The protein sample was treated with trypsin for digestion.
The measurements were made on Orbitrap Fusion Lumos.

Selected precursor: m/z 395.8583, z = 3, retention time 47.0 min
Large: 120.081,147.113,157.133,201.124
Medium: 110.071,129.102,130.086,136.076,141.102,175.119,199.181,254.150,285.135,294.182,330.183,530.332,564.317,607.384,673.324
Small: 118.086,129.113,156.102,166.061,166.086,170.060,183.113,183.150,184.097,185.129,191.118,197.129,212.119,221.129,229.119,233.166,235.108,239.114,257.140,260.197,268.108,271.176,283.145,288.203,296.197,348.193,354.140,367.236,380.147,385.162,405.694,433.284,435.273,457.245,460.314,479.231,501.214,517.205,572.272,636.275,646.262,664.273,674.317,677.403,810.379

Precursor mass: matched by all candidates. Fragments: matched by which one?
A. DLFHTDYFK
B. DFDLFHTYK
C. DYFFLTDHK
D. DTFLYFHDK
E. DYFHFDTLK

Choose A, DLFHTDYFK. The matched b and y ions number 9 for A, 1 for B, 1 for C, 1 for D and 2 for E.

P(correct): 99%
Labelled peaks:
120.081 → imm F
201.124 → a2
147.113 → y1
285.135 → internal FH
136.076 → imm Y
129.102 → y1-H2O
110.071 → imm H
130.086 → y1-NH3
294.182 → y2
673.324 → y5
405.694 → y6 2+
457.245 → y3
257.140 → internal FH-CO
348.193 → a3
380.147 → internal TDY
354.140 → internal HTD
572.272 → y4
479.231 → y7 2+
501.214 → internal FHTD
239.114 → internal HT
517.205 → internal HTDY
229.119 → b2
810.379 → y6